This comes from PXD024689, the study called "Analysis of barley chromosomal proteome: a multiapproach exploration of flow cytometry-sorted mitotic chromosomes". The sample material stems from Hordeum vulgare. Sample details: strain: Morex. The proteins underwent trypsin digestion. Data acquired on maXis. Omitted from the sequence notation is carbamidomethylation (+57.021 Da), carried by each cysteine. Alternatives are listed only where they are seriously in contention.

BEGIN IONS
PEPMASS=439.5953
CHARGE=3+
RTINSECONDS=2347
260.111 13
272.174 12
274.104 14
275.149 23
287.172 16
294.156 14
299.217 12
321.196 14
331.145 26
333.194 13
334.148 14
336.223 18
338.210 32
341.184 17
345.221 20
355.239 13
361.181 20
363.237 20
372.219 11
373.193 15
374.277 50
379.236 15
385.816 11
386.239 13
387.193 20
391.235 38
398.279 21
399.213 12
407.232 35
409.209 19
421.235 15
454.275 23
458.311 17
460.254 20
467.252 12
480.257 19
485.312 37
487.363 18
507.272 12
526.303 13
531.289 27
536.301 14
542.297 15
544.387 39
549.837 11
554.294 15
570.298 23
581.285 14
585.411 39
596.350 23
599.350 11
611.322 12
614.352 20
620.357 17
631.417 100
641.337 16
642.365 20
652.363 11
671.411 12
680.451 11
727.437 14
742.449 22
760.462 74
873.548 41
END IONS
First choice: AMQLLESGLKVK 99%
Modified residues: none
Formula: C58H105N15O17S
Precursor mass error: +8.1 ppm
Matched intensity: 35%
Bonds covered: 8 of 11
Source protein: Predicted protein (F2CR61)
Location: 78-89
Organism: Hordeum vulgare
Precursor neutral mass: 1315.764 Da
Order not shown by the fragments: A1-Q3, V11-K12
Peaks accounted for:
* 274.104 = int ESG
* 331.145 = b3
* 355.239 = int QLL
* 372.219 = y7-NH3 2+
* 373.193 = int MQL
* 374.277 = y3
* 386.239 = int SGLK
* 398.279 = int GLKV
* 487.363 = y4
* 536.301 = b10 2+
* 544.387 = y5
* 631.417 = y6
* 742.449 = y7-H2O
* 760.462 = y7
* 873.548 = y8